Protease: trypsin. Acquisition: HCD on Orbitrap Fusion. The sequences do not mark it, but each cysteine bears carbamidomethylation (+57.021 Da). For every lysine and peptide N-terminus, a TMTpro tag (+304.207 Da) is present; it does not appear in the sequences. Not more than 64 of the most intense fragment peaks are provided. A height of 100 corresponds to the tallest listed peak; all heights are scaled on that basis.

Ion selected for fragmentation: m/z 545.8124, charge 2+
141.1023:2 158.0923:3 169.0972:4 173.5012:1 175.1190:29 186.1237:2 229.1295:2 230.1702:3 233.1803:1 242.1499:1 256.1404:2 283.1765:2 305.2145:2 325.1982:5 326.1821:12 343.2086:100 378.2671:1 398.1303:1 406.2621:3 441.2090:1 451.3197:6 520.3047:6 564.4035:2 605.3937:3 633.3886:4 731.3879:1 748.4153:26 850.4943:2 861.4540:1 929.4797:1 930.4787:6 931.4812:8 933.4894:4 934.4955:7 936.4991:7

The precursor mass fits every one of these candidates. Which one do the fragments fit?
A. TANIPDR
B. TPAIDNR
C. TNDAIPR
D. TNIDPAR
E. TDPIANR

D; TNIDPAR. Matched b and y ions stand at 2 for A, 2 for B, 3 for C, 6 for D and 2 for E.

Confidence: 95%
Peak annotations: 141.1023 = PA-CO internal, 158.0923 = y1-NH3, 169.0972 = PA internal, 175.1190 = y1, 229.1295 = y2-NH3, 305.2145 = whole tag, 325.1982 = y3-H2O, 326.1821 = y3-NH3, 343.2086 = y3, 378.2671 = a1, 406.2621 = b1, 441.2090 = y4-NH3, 520.3047 = b2, 605.3937 = a3, 633.3886 = b3, 731.3879 = b4-NH3, 748.4153 = b4